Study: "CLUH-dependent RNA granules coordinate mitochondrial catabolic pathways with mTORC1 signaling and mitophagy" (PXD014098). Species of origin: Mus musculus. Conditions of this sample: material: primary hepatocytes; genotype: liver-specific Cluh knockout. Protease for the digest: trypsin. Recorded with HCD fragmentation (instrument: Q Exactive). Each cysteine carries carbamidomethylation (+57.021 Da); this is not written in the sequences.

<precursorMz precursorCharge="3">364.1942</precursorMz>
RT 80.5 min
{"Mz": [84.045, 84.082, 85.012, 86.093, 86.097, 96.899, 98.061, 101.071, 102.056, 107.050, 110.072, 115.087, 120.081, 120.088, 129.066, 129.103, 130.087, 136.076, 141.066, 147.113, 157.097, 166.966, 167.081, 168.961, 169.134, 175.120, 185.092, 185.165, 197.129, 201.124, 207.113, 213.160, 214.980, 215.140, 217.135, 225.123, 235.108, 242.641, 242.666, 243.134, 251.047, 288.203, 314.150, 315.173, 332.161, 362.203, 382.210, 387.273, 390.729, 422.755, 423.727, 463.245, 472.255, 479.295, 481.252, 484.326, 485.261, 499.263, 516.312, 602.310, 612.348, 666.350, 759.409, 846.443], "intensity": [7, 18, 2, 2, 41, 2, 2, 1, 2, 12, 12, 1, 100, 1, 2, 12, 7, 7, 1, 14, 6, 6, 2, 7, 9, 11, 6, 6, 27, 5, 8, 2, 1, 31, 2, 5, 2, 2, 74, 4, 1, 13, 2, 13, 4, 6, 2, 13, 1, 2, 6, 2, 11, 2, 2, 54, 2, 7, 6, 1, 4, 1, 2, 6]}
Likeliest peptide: FPSFIHSQK - 98%
Chemical formula: C52H75N13O13
Precursor error: +0.0 ppm
Bond coverage: 7 of 8
Precursor neutral mass: 1089.561 Da
Peptide ends: one end was not made by the enzyme
Residues whose order the peaks leave open: S7-Q8
Peak assignments: imm(Q-NH3) 84.045; imm(K-NH3) 84.082; imm(L/I) 86.097; imm(Q) 101.071; imm(H) 110.072; imm(F) 120.081; y1-H2O 129.103; y1-NH3 130.087; y1 147.113; a2 217.135; b3-H2O 314.150; y8 3+ 315.173; b3 332.161; y3 362.203; y7 2+ 423.727; y8-H2O 2+ 463.245; y8 2+ 472.255; y4-H2O 481.252; y4 499.263; y5 612.348; y6 759.409; y7 846.443